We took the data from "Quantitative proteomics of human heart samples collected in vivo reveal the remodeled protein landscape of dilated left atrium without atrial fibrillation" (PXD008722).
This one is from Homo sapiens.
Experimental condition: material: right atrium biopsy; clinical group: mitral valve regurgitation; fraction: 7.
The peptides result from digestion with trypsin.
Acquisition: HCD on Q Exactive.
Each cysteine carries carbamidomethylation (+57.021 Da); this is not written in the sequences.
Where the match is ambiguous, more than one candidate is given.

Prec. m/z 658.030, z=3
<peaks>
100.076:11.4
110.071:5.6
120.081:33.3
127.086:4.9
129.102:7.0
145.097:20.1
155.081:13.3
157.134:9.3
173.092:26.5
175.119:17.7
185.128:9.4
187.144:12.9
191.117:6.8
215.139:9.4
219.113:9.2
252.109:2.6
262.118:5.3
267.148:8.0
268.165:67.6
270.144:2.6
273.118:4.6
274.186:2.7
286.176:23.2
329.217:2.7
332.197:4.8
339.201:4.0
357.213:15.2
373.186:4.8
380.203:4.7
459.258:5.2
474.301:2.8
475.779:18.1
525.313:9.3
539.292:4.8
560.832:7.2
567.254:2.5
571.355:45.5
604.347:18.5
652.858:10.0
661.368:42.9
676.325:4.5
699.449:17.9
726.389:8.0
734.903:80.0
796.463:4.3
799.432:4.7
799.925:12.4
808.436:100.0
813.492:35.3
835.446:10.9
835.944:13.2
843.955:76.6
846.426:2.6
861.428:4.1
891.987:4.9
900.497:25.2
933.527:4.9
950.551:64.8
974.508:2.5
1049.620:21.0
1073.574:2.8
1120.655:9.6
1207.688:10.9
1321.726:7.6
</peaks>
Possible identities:
* ATLAFFNSAVHNKPSLVR, probability 99%
Elemental formula: C90H142N26O24; Calculated monoisotopic mass: 1971.0690 Da; Intensity explained: 94%; Backbone bonds with an ion: 15 of 17; Protein match: Cullin-associated NEDD8-dissociated protein 2 (CAND2, O75155); Protein positions: 1030-1047; Neutral mass: 1971.068 Da
What each peak is: immonium H at 110.071, immonium F at 120.081, a2 at 145.097, b2-H2O at 155.081, internal LA-CO at 157.134, b2 at 173.092, y1 at 175.119, internal LA at 185.128, internal TL-CO at 187.144, internal AF-CO at 191.117, internal TL at 215.139, internal AF at 219.113, internal HN at 252.109, internal FN at 262.118, b3-H2O at 268.165, internal NSA at 273.118, y2 at 274.186, b3 at 286.176, a4 at 329.217, internal LAF at 332.197, b4-H2O at 339.201, b4 at 357.213, internal HNK at 380.203, y4 at 474.301, y8(2+) at 475.779, y9(2+) at 525.313, y10(2+) at 560.832, y5 at 571.355, y11(2+) at 604.347, y12-NH3(2+) at 652.858, y12(2+) at 661.368, y6 at 699.449, y13-NH3(2+) at 726.389, y13(2+) at 734.903, y7-NH3 at 796.463, y14-H2O(2+) at 799.432, y14-NH3(2+) at 799.925, y14(2+) at 808.436, y7 at 813.492, y15-NH3(2+) at 835.446, y15-NH3(2+) iso1 at 835.944, y15(2+) at 843.955, y16-NH3(2+) at 891.987, y16(2+) at 900.497, y8-NH3 at 933.527, y8 at 950.551, y9 at 1049.620, y10 at 1120.655, y11 at 1207.688, y12 at 1321.726